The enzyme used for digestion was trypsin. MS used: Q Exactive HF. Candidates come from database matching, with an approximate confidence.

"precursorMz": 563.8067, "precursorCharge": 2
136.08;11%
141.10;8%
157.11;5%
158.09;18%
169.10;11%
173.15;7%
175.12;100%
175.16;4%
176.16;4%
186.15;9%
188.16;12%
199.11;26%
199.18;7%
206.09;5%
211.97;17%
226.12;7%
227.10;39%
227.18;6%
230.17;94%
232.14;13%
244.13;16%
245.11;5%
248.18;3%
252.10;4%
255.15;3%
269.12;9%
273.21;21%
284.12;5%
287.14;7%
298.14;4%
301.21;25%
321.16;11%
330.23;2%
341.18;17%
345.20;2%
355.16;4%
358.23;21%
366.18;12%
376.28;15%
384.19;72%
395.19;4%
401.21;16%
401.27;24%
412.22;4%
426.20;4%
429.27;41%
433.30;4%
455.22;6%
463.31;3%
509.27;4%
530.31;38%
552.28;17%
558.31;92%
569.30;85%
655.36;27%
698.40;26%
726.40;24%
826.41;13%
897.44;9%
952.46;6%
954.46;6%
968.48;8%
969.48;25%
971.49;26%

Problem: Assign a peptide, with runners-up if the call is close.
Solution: (+229.16)-AGAEPAPER
Conf.: 99%

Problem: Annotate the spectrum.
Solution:
175.12 → y1
230.17 → tag ion
558.31 → b4
569.30 → y5
384.19 → y3-NH3
429.27 → b3
227.10 → internal-EP
530.31 → a4
655.36 → b5
698.40 → a6
199.11 → internal-EP-CO
301.21 → b1
726.40 → b6
401.27 → a3
358.23 → b2
273.21 → a1
158.09 → y1-NH3
552.28 → y5-NH3
401.21 → y3
826.41 → y8
169.10 → internal-PA
141.10 → internal-PA-CO
287.14 → y2-NH3
455.22 → y4-NH3
157.11 → y1-H2O
298.14 → internal-AEP
395.19 → internal-EPAP
355.16 → internal-GAEP
330.23 → a2

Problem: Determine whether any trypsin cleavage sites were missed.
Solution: Zero missed sites.

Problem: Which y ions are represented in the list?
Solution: y1, y3, y5 and y8.

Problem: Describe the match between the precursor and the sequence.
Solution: Error +0.6 ppm vs. calculated m/z 563.8063.